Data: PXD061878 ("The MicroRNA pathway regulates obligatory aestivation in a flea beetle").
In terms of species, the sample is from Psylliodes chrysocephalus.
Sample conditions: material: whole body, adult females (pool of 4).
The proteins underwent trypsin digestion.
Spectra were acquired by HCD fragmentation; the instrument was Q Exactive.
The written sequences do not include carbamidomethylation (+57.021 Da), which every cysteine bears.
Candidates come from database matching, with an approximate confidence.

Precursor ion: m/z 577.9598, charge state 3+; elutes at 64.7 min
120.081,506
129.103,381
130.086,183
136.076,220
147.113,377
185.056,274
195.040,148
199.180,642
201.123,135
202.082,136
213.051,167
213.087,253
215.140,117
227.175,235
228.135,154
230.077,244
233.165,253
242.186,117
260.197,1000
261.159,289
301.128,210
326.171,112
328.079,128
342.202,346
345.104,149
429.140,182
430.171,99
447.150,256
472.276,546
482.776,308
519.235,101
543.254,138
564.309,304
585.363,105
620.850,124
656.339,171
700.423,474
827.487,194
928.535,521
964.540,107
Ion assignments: y1 147.113, y2 260.197, y4 472.276, y5 585.363, y7 827.487, y8 964.540, y8^2 482.776, y9^2 564.309, y10^2 620.850, b2 230.077, b3 345.104, y1-18 129.103, y1-17 130.086, y2-18 242.186, b2-17 213.051, b3-17 328.079, a2 202.082, int II-28 199.180, int PD 213.087, int II 227.175, int FI-28 233.165, int FI 261.159, int YH 301.128, int IPD 326.171, int YHE 430.171, int IYHE 543.254, imm(F) 120.081, imm(Y) 136.076
Top candidate: DNDFIYHEIIPDIK [near certain]
Modified residues: none; Calculated mass: 1730.8516 Da; Precursor mass error: +3.5 ppm; Bonds covered: 10 of 13; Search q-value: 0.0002; Source protein: BRO1 domain-containing protein (PSYICH_LOCUS7960, A0A9P0CPY3); Species: Psylliodes chrysocephalus; Observed mass: 1730.858 Da